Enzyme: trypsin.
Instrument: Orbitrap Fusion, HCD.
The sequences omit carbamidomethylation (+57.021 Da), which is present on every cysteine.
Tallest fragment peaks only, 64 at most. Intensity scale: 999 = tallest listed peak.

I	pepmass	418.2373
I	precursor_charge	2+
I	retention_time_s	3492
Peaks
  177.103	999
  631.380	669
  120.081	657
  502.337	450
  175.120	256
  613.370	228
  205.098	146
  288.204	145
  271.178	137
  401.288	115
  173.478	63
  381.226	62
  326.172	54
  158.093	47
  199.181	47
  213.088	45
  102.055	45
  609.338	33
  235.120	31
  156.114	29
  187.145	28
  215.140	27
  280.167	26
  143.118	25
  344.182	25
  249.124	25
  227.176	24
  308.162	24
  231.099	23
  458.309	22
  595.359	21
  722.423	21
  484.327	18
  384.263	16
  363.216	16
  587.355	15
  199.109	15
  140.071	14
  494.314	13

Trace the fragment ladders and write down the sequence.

From precursor m/z 418.2373 and charge 2+, the neutral mass comes to 834.460 Da.

y ions in order from the C-terminus, measured from water plus a proton (19.018):
y1 175.120: +156.102 = R
y2 288.204: +113.084 = L/I
y3 401.288: +113.084 = L/I
y4 502.337: +101.049 = T
y5 631.380: +129.043 = E
Difference between MH+ and the last y ion: 204.09 = a gap (could be F + G, in either order)

Combined: [204.09 Da]ETLLR. These steps give only the mass of each gap. I and L are not distinguished.

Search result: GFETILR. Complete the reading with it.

204.09 Da is GF, whose residues add up to 204.090.
Calculated mass 834.460 Da; observed 834.460 Da.

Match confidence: 99%
Explained peaks: a2 at 177.103 | y5 at 631.380 | imm. F at 120.081 | y4 at 502.337 | y1 at 175.120 | y5-H2O at 613.370 | b2 at 205.098 | y2 at 288.204 | y2-NH3 at 271.178 | y3 at 401.288 | int ETI-H2O at 326.172 | y1-NH3 at 158.093 | int ET-H2O at 213.088 | imm. E at 102.055 | int TI-CO at 187.145 | int TI at 215.140 | int ETI at 344.182 | int ET at 231.099 | y4-H2O at 484.327 | y3-NH3 at 384.263
Looks chimeric with: ILDLPHK, 2+, precursor 418.26. Ions: b2 at 227.176 | y3 at 381.226 | y4 at 494.314 | y5 at 609.338 | y6 at 722.423